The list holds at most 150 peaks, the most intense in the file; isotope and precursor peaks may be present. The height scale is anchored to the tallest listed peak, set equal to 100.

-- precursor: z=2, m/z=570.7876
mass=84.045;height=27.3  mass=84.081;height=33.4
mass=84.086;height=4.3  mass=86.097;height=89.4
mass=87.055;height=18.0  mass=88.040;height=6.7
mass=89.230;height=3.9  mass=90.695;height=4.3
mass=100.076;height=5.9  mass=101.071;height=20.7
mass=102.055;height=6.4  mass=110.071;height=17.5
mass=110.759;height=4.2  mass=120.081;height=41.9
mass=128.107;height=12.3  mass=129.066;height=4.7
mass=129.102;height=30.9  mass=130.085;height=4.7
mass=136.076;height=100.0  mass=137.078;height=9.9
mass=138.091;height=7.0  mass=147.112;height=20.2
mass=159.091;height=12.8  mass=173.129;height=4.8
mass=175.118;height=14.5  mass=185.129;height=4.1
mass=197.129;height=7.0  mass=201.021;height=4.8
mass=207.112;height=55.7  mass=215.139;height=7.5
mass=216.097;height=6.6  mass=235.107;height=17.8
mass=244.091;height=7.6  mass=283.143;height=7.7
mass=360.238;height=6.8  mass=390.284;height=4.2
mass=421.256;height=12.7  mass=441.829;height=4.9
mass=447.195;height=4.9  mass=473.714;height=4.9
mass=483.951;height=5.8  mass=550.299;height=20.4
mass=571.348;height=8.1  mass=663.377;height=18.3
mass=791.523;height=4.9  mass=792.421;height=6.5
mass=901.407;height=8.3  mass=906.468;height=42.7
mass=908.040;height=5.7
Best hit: AYNEIEVFR, probability 99%
Elemental formula: C52H77N13O16; Calculated mass: 1139.5611 Da; Mass error: -0.4 ppm; Explained intensity: 63%; Bonds covered: 6 of 8; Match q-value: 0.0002; Measured neutral mass: 1139.561 Da
Peaks accounted for: y1 +R at 175.12 | y3 +VF at 421.26 | y4 +E at 550.30 | y5 +I at 663.38 | y6 +E at 792.42 | y7 +N at 906.47 | b2 +AY at 235.11 | a2 at 207.11 | int(NE-CO) at 216.10 | int(NE) at 244.09 | imm E-H2O at 84.05 | imm L/I at 86.10 | imm N at 87.06 | imm E at 102.06 | imm F at 120.08 | imm Y at 136.08 | imm Y isotope at 137.08

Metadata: Source species: Flavobacterium johnsoniae. Conditions of this sample: strain: CJ1827 (streptomycin-resistant derivative of ATCC 17061); material: cell lysate; medium: Casitone Yeast Extract (CYE); extract: anti-GFP co-immunoprecipitation after DSSO cross-linking. The sample was digested using trypsin. Instrument | Q Exactive Plus. Charge deconvolution was applied to those fragments whose charge was readable.